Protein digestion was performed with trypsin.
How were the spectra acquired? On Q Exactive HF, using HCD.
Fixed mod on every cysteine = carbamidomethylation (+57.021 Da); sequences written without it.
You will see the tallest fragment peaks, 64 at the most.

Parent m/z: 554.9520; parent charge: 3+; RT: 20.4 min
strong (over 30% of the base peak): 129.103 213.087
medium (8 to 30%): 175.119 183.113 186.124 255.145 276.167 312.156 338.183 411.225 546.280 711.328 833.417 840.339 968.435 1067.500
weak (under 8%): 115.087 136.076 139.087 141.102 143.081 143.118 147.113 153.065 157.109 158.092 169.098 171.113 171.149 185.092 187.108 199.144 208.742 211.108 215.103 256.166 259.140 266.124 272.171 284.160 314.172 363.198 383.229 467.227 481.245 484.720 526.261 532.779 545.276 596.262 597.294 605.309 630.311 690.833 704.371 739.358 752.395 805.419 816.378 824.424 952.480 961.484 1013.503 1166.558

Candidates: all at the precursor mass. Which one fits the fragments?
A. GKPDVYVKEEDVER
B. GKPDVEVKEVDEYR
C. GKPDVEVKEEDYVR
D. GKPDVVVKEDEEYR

Choice D (GKPDVVVKEDEEYR).

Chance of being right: 0.99
Explained peaks:
ion	m/z
internal PDV	312.16
y1	175.12
y7	968.44
y6	840.34
y8	1067.50
internal PDVV	411.23
b2	186.12
y2	338.18
y4	596.26
b2-NH3	169.10
Imm-Y	136.08
y7++	484.72
y1-NH3	158.09
y12++	739.36
y9	1166.56
y3	467.23
y11++	690.83
y1-H2O	157.11
internal DVV	314.17